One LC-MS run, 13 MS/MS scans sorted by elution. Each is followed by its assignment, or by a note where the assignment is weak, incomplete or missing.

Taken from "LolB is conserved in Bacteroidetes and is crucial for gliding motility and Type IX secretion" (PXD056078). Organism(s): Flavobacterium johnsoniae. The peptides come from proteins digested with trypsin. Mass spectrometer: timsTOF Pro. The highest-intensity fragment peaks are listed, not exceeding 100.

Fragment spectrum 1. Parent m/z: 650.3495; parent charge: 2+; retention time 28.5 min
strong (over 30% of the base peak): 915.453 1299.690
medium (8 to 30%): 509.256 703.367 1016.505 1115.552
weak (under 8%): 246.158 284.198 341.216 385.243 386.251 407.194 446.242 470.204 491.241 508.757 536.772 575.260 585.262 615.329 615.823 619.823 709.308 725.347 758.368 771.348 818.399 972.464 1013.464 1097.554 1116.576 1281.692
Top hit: GLLTGKYFTDGK 60%
Fragment matches: {"915.453": "y_8", "1016.505": "y_9", "508.757": "y_9^2", "284.198": "b_3", "385.243": "b_4", "1299.690": "precursor"}

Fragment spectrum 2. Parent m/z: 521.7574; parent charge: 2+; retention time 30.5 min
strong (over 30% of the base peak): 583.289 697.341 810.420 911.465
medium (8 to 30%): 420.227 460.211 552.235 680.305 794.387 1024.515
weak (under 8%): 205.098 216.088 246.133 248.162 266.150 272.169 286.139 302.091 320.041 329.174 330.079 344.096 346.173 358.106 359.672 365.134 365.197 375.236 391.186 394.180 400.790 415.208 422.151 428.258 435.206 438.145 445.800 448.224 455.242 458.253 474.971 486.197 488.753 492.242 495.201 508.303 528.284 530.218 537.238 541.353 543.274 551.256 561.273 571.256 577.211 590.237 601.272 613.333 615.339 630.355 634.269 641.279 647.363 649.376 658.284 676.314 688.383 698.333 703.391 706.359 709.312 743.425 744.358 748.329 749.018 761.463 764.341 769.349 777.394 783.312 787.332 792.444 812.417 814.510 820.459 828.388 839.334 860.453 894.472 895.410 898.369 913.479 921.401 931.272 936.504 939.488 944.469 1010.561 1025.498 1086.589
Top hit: MTLNYC[Carbamidomethyl]IK 99%
Theoretical neutral mass: 1041.4987 Da
Precursor error: +1.5 ppm
Fragment matches: {"420.227": "y_3", "583.289": "y_4", "697.341": "y_5", "810.420": "y_6", "911.465": "y_7", "346.173": "b_3", "783.312": "b_6", "680.305": "y_5-17", "205.098": "a_2", "438.145": "internal-NYC[Carbamidomethyl]", "492.242": "internal-TLNY"}

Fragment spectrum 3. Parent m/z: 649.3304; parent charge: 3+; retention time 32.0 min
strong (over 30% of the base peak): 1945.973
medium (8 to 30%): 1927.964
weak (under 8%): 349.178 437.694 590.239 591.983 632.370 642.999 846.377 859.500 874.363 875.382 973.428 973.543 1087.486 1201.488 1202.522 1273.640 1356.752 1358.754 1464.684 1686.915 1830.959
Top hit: DGSSKDFHVNGGIGLISSR 90%
Theoretical neutral mass: 1944.9654 Da
Precursor error: +2.1 ppm
Fragment matches: {"349.178": "y_3", "632.370": "y_6", "859.500": "y_9", "973.543": "y_10", "1356.752": "y_13", "1686.915": "y_16", "591.983": "y_17^3", "1830.959": "y_18", "590.239": "b_6", "874.363": "b_8", "437.694": "b_8^2", "973.428": "b_9", "1087.486": "b_10", "846.377": "a_8", "1945.973": "precursor"}

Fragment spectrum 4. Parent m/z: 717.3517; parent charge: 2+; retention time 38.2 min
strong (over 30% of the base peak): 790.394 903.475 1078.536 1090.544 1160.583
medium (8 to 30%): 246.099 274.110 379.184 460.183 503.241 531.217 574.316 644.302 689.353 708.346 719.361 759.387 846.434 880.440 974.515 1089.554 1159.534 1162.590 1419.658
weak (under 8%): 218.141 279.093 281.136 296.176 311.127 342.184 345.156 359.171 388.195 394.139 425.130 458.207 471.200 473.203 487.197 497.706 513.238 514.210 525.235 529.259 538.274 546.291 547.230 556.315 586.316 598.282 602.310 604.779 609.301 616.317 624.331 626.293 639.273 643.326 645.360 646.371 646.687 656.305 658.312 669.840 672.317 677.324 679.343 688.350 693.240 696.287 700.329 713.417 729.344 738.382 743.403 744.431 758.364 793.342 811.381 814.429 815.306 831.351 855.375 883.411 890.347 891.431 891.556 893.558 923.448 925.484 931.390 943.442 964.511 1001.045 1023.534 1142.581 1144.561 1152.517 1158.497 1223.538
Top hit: SWADALTDENIAK 99%
Theoretical neutral mass: 1432.6834 Da
Precursor error: +3.8 ppm
Fragment matches: {"574.316": "y_5", "689.353": "y_6", "790.394": "y_7", "903.475": "y_8", "974.515": "y_9", "1089.554": "y_10", "1160.583": "y_11", "345.156": "b_3", "460.183": "b_4", "531.217": "b_5", "644.302": "b_6", "556.315": "y_5-18", "672.317": "y_6-17", "1142.581": "y_11-18", "626.293": "b_6-18", "708.346": "precursor-18^2"}

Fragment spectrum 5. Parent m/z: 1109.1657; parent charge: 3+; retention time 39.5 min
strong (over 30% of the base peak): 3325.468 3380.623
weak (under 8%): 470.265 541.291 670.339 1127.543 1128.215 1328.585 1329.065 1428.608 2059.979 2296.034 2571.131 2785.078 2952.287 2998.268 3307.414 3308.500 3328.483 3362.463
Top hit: LDVAAAESSDAWNNAGTGHSAFC[Carbamidomethyl]ELNYTPEK 60%
Fragment matches: {"2296.034": "y_20", "1328.585": "y_24^2", "1428.608": "y_26^2", "2998.268": "y_28", "470.265": "b_5", "541.291": "b_6", "670.339": "b_7", "3325.468": "precursor"}

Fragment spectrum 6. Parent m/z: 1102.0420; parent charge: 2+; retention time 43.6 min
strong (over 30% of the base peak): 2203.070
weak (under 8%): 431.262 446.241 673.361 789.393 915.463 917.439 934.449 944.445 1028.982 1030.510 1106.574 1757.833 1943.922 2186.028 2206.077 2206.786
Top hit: LGFQPDEC[Carbamidomethyl]LIIEDNQNGIK 90%
Theoretical neutral mass: 2202.0627 Da
Precursor error: +3.1 ppm
Fragment matches: {"431.262": "y_4", "673.361": "y_6", "917.439": "y_8", "1030.510": "y_9", "1757.833": "y_15", "446.241": "b_4", "934.449": "y_16-18^2", "2203.070": "precursor"}

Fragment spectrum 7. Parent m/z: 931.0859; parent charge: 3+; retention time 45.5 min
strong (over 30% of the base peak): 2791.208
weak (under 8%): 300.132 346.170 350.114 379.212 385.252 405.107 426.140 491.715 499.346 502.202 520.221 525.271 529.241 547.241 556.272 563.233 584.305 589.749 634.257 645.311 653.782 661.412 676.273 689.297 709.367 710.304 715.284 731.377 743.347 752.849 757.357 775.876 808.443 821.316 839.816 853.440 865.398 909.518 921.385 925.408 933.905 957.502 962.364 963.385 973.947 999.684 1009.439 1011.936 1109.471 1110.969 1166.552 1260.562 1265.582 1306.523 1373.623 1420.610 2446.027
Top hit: TPFDLAEC[Carbamidomethyl]ENELIGGYHTEYSSMK 90%
Theoretical neutral mass: 2790.2153 Da
Precursor error: +7.4 ppm
Fragment matches: {"491.715": "y_8^2", "743.347": "y_13^2", "1009.439": "y_17^2", "1109.471": "y_19^2", "2446.027": "y_21", "346.170": "b_3", "645.311": "b_6", "1306.523": "b_11", "973.947": "b_17^2", "556.272": "b_5-18", "925.408": "precursor-17^3", "2791.208": "precursor"}

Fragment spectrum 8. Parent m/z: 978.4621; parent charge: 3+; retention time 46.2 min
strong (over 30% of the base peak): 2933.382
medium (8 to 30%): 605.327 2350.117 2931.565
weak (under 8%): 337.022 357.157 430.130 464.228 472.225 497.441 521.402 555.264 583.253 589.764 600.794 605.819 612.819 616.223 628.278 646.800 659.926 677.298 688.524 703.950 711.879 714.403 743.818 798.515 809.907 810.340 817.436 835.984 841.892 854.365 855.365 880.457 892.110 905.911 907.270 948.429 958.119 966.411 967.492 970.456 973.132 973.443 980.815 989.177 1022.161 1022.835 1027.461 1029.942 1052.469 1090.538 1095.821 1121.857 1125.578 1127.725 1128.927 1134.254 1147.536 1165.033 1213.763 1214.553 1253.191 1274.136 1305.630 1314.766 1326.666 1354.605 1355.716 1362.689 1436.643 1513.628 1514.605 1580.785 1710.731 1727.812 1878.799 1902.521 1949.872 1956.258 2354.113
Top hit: YYQQGDSQHVFC[Carbamidomethyl]PVVSASFQPFDVK 90%
Theoretical neutral mass: 2932.3490 Da
Precursor error: +5.3 ppm
Fragment matches: {"605.327": "y_5", "880.457": "y_7", "967.492": "y_8", "1125.578": "y_10", "612.819": "y_11^2", "1580.785": "y_14", "1147.536": "y_20^2", "583.253": "b_4", "677.298": "b_11^2", "1513.628": "b_12", "855.365": "b_14^2", "948.429": "b_16^2", "1027.461": "b_18^2", "1165.033": "b_20^2", "1878.799": "b_16-17", "1949.872": "b_17-17", "2933.382": "precursor"}

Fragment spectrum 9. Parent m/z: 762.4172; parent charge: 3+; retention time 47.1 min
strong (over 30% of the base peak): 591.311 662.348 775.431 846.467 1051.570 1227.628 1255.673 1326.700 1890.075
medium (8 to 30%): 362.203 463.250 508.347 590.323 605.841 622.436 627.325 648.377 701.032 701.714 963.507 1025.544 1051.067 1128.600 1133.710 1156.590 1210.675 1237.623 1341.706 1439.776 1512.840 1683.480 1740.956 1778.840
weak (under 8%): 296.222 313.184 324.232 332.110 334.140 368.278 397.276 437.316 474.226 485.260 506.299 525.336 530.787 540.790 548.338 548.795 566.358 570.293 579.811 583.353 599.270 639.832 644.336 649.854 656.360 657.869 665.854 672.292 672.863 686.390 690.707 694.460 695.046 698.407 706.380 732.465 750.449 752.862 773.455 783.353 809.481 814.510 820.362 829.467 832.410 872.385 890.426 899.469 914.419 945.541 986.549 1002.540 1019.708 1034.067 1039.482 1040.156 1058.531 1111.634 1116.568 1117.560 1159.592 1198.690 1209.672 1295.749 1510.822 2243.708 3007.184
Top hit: AIPLLLEKDTDMVALAQTGTGK 99%
Theoretical neutral mass: 2284.2348 Da
Precursor error: -2.2 ppm
Fragment matches: {"362.203": "y_4", "463.250": "y_5", "591.311": "y_6", "662.348": "y_7", "775.431": "y_8", "846.467": "y_9", "945.541": "y_10", "1002.540": "y_19^2", "1051.067": "y_20^2", "508.347": "b_5", "1209.672": "b_11", "1439.776": "b_13", "1510.822": "b_14", "644.336": "y_7-18", "732.465": "b_7-18", "332.110": "internal-DTD", "566.358": "internal-PLLLE", "1210.675": "b_11 M+1"}
Looks chimeric with: VQPLVNVPVSLAMR (2+, m/z 761.94): b_7 750.449, y_9 986.549, y_11 1198.690, y_12 1295.749

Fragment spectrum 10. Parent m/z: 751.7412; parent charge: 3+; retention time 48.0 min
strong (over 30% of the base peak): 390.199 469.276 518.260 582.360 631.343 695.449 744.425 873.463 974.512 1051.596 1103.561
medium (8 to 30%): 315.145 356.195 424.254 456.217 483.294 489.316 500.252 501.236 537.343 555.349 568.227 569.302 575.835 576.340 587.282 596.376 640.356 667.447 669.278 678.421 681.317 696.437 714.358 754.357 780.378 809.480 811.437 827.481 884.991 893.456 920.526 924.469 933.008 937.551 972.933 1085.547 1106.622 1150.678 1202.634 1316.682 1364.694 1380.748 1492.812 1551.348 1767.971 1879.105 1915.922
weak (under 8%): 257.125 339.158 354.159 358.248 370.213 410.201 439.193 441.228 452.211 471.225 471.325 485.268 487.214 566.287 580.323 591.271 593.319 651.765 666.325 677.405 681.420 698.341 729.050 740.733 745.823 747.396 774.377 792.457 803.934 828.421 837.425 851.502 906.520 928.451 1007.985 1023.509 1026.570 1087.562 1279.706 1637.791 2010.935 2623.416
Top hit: VGAQLLLNQNVETELLQGEGK 99%
Theoretical neutral mass: 2252.2012 Da
Precursor error: +0.2 ppm
Fragment matches: {"390.199": "y_4", "518.260": "y_5", "631.343": "y_6", "744.425": "y_7", "873.463": "y_8", "974.512": "y_9", "1103.561": "y_10", "1202.634": "y_11", "1316.682": "y_12", "356.195": "b_4", "469.276": "b_5", "582.360": "b_6", "695.449": "b_7", "809.480": "b_8", "937.551": "b_9", "1051.596": "b_10", "1150.678": "b_11", "1279.706": "b_12", "1380.748": "b_13", "500.252": "y_5-18", "501.236": "y_5-17", "1085.547": "y_10-18", "714.358": "y_13-17^2", "678.421": "b_7-17", "792.457": "b_8-17", "920.526": "b_9-17", "257.125": "internal-GAQ", "471.225": "internal-QNVE"}

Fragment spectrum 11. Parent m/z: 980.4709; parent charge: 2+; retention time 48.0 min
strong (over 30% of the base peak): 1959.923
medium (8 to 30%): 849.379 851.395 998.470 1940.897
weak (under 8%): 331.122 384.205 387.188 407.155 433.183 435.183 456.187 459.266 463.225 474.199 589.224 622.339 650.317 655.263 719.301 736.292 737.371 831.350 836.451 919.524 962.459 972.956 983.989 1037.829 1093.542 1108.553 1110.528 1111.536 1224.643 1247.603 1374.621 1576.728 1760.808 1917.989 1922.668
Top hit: GGGSQSDFLIFDNYNIGR 90%
Theoretical neutral mass: 1958.9123 Da
Precursor error: +7.6 ppm
Fragment matches: {"459.266": "y_4", "622.339": "y_5", "851.395": "y_7", "998.470": "y_8", "1111.536": "y_9", "1224.643": "y_10", "474.199": "b_6", "589.224": "b_7", "736.292": "b_8", "849.379": "b_9", "962.459": "b_10", "1093.542": "y_9-18", "456.187": "b_6-18", "831.350": "b_9-18", "1959.923": "precursor"}

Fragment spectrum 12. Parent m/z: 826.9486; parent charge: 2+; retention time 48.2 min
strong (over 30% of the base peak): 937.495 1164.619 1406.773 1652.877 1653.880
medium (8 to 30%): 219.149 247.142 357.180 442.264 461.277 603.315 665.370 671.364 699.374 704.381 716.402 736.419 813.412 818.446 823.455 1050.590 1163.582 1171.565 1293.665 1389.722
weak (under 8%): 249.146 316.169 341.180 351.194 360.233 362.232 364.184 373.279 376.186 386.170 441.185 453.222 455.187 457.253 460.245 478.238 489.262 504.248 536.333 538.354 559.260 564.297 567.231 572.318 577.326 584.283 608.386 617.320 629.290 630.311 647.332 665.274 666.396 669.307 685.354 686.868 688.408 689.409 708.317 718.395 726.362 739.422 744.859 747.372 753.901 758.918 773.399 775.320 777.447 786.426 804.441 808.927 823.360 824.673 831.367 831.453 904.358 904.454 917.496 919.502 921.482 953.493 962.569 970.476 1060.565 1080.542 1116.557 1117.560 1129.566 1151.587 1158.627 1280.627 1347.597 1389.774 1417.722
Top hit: FVLENINSAEYILK 99%
Theoretical neutral mass: 1651.8821 Da
Precursor error: +0.3 ppm
Fragment matches: {"373.279": "y_3", "736.419": "y_6", "823.455": "y_7", "937.495": "y_8", "1050.590": "y_9", "1164.619": "y_10", "1293.665": "y_11", "647.332": "y_11^2", "1406.773": "y_12", "247.142": "b_2", "360.233": "b_3", "489.262": "b_4", "603.315": "b_5", "716.402": "b_6", "1117.560": "b_10", "1280.627": "b_11", "919.502": "y_8-18", "460.245": "y_8-18^2", "1389.722": "y_12-17", "699.374": "b_6-17", "813.412": "b_7-17", "219.149": "a_2", "461.277": "a_4", "818.446": "precursor-17^2", "1652.877": "precursor", "1653.880": "precursor M+1"}

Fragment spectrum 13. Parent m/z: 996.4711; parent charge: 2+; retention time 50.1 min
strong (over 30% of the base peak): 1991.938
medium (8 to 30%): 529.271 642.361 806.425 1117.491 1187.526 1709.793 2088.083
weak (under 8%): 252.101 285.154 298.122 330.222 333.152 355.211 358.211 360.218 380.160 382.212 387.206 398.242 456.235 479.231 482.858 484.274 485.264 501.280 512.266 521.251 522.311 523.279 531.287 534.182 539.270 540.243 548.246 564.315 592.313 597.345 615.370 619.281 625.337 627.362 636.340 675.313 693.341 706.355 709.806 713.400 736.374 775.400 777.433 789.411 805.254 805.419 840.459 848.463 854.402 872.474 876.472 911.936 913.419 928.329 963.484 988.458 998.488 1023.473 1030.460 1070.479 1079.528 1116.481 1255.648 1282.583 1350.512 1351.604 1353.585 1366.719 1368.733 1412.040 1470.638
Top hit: IGNPFLYASDDYNFDLK 99%
Theoretical neutral mass: 1990.9313 Da
Precursor error: -1.8 ppm
Fragment matches: {"636.340": "y_5", "1116.481": "y_9", "1187.526": "y_10", "854.402": "y_14^2", "285.154": "b_3", "382.212": "b_4", "529.271": "b_5", "642.361": "b_6", "805.419": "b_7", "876.472": "b_8", "963.484": "b_9", "1470.638": "b_13", "625.337": "b_6-17", "501.280": "a_5", "777.433": "a_7", "848.463": "a_8", "1991.938": "precursor"}